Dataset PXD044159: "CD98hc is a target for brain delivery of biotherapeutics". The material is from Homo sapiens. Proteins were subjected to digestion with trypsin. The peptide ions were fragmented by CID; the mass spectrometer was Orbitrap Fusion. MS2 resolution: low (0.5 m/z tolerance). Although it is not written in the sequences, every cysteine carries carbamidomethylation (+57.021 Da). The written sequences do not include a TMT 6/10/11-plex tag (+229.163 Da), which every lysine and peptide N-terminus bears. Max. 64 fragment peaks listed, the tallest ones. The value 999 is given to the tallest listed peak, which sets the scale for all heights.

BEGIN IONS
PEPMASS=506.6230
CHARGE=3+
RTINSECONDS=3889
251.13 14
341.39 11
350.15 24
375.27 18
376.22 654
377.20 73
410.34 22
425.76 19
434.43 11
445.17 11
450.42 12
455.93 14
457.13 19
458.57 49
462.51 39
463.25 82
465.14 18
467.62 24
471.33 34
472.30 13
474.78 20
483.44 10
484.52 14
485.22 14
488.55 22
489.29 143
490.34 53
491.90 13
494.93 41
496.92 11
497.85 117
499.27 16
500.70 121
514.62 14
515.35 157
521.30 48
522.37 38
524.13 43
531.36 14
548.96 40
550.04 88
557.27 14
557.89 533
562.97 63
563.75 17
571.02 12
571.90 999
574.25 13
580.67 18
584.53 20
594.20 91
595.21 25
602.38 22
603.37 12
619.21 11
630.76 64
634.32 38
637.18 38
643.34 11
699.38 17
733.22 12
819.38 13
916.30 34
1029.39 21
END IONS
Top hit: ENENAELLK (prob. 70%); alternatively TDGGDPSGLLK (prob. 5%)
Identified fragments for the leading candidate: y1 = 376.22, y1 13C = 377.20, y2-H2O = 471.33, y2-H2O 13C = 472.30, y2 = 489.29, y2 13C = 490.34, p-H2O^3+ = 500.70, b7^2+ = 515.35, b8^2+ = 571.90, b6 = 916.30, b7 = 1029.39